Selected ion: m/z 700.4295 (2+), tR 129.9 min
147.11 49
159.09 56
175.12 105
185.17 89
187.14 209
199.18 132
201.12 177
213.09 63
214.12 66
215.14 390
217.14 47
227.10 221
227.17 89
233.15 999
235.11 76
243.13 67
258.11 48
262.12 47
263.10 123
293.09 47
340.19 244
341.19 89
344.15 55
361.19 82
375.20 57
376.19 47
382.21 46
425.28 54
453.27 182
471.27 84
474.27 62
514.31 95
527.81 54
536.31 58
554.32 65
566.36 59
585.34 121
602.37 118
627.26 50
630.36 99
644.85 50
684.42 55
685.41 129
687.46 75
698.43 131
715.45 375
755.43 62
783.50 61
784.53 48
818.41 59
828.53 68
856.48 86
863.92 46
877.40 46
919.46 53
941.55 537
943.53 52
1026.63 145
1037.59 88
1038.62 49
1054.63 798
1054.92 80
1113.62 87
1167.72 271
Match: LKVNFLPEIITL - favoured, 75%
Observed mass: 1398.844 Da
Identified fragments:
147.11 49 ?
159.09 56 ?
175.12 105 ?
185.17 89 ?
187.14 209 ?
199.18 132 internal II-CO
201.12 177 ?
213.09 63 ?
214.12 66 internal VN
215.14 390 y2-H2O
217.14 47 ?
227.10 221 internal PE
227.17 89 internal II
233.15 999 y2
235.11 76 ?
243.13 67 internal EI
258.11 48 ?
262.12 47 internal NF
263.10 123 ?
293.09 47 ?
340.19 244 internal LPE
341.19 89 ?
344.15 55 ?
361.19 82 internal VNF
375.20 57 internal NFL
376.19 47 ?
382.21 46 ?
425.28 54 ?
453.27 182 internal LPEI
471.27 84 b8^2
474.27 62 internal VNFL
514.31 95 ?
527.81 54 b9^2
536.31 58 ?
554.32 65 internal PEIIT
566.36 59 ?
585.34 121 b5-NH3
602.37 118 b5
627.26 50 ?
630.36 99 ?
644.85 50 ?
684.42 55 ?
685.41 129 y6
687.46 75 ?
698.43 131 b6-NH3
715.45 375 b6
755.43 62 ?
783.50 61 ?
784.53 48 ?
818.41 59 ?
828.53 68 ?
856.48 86 ?
863.92 46 ?
877.40 46 ?
919.46 53 ?
941.55 537 b8
943.53 52 ?
1026.63 145 a9
1037.59 88 b9-NH3
1038.62 49 ?
1054.63 798 b9
1054.92 80 ?
1113.62 87 ?
1167.72 271 b10

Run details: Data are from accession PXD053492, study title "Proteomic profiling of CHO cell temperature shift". organism=Cricetulus griseus. Proteins were cut into peptides with trypsin. MS/MS on Orbitrap Eclipse, fragmentation by HCD.